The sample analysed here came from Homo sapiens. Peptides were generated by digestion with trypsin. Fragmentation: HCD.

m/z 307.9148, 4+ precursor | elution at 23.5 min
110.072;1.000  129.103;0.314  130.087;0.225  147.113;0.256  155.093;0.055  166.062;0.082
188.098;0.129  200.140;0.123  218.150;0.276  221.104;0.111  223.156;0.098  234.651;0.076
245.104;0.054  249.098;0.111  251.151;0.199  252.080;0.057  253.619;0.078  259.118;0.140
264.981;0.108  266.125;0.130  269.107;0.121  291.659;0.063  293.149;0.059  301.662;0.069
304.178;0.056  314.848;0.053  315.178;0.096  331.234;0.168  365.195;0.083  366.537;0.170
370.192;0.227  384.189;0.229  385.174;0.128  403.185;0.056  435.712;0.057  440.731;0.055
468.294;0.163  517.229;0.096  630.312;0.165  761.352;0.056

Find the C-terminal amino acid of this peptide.
K, that is, lysine.

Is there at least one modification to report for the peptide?
No reportable modification.

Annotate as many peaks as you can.
147.113 = y1 +K, 218.150 = y2 +A, 331.234 = y3 +L, 468.294 = y4 +H, 234.651 = y4++, 366.537 = y9+++, 269.107 = b2 +MH, 761.352 = b6, 129.103 = y1-H2O, 130.087 = y1-NH3, 200.140 = y2-H2O, 223.156 = internal IH-CO, 251.151 = internal IH, 266.125 = internal HQ, 365.195 = internal HNI, 403.185 = internal HQH, 517.229 = internal HQHN, 110.072 = immonium H

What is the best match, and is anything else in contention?
MHQHNIHLAK - 0.99

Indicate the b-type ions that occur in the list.
b2 and b6.